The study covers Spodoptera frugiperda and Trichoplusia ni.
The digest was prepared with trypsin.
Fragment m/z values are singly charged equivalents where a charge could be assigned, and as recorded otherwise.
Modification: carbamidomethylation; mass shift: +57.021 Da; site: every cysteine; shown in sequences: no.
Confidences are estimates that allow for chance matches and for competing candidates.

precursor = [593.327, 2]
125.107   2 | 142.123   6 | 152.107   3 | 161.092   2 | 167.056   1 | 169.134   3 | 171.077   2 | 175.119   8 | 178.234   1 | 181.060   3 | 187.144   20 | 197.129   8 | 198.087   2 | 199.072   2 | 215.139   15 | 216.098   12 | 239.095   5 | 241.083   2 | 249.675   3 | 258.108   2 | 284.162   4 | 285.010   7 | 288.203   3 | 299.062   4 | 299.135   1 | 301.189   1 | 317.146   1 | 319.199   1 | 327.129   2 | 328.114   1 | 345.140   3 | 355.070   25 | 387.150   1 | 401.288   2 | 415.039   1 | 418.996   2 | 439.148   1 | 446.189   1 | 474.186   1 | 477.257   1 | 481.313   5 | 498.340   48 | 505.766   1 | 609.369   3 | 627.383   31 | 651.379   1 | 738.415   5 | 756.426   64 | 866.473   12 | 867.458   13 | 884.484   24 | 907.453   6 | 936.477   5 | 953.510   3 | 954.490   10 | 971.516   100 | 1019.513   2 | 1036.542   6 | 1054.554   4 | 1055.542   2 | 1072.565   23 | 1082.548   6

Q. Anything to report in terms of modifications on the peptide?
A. No.

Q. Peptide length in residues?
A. A total of 10 residues.

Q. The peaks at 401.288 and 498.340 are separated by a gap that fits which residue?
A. The gap comes to 97.052. The residue that fits is proline (P), residue mass 97.053.

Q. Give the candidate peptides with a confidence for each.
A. LTSQEEPLLR
Probability: 0.99
Lower-ranked matches: none

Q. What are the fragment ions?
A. 175.119 [y1], 187.144 [a2], 197.129 [b2-H2O], 198.087 [internal-SQ-H2O], 215.139 [b2], 216.098 [internal-SQ], 258.108 [internal-QE], 284.162 [b3-H2O], 288.203 [y2], 299.135 [internal-TSQ-H2O], 317.146 [internal-TSQ], 327.129 [internal-SQE-H2O], 345.140 [internal-SQE], 387.150 [internal-QEE], 401.288 [y3], 446.189 [internal-TSQE], 474.186 [internal-SQEE], 477.257 [y8-H2O++], 481.313 [y4-NH3], 498.340 [y4], 609.369 [y5-H2O], 627.383 [y5], 738.415 [y6-H2O], 756.426 [y6], 866.473 [y7-H2O], 867.458 [y7-NH3], 884.484 [y7], 953.510 [y8-H2O], 954.490 [y8-NH3], 971.516 [y8], 1054.554 [y9-H2O], 1055.542 [y9-NH3], 1072.565 [y9]

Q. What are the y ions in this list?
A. y1, y2, y3, y4, y5, y6, y7, y8 and y9.